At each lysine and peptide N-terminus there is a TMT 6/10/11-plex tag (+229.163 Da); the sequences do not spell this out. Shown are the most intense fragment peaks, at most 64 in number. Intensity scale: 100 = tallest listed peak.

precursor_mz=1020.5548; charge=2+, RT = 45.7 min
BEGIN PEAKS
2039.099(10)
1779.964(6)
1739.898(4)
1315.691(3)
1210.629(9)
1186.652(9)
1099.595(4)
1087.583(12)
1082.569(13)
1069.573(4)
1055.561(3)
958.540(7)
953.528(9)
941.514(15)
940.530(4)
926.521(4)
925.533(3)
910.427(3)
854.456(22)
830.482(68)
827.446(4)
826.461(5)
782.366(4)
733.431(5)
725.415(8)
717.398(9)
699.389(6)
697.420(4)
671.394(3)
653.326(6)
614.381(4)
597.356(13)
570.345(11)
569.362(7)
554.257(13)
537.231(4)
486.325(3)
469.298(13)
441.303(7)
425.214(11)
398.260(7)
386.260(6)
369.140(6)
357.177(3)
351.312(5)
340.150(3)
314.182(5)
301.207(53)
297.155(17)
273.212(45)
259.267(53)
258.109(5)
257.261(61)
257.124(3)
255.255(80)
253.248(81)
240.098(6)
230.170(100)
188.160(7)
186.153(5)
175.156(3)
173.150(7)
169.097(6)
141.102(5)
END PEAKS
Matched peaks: whole tag = 230.170, a_1 = 273.212, int PAQ = 297.155, b_1 = 301.207, int QEV = 357.177, b_2 = 398.260, int PAQQ = 425.214, a_3 = 441.303, b_3 = 469.298, int PAQQE = 554.257, a_4 = 569.362, int PKD = 570.345, b_4 = 597.356, int PAQQEV = 653.326, a_5 = 697.420, int PKDE = 699.389, b_5 = 725.415, y_4 = 733.431, a_6 = 826.461, y_5 = 830.482, b_6 = 854.456, a_7 = 925.533, y_6-H2O = 940.530, y_6-NH3 = 941.514, b_7 = 953.528, y_6 = 958.540, y_7-H2O = 1069.573, b_8 = 1082.569, y_7 = 1087.583, y_8 = 1186.652, b_9 = 1210.629, y_9 = 1315.691, y_13 = 1739.898, b_12 = 1779.964
Matches: {"APAQQEVEQPKDEL": "99%"}
Modifications: only the fixed ones; Chemical formula: C83[13C]8H148N20[15N]2O30; Error: +0.5 ppm; Bond coverage: 11 of 13; Protein: Protein disulfide-isomerase (KIW84_052612, A0A9D4WP68); Position in protein: 497-510; Protein's organism: Pisum sativum

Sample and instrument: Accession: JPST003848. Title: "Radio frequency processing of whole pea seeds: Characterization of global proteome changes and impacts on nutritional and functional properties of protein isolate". The biological material was derived from Lathyrus oleraceus subsp. oleraceus. Sample details: material: seed protein isolate. Peptides were produced with trypsin as the protease. Source instrument: Q Exactive.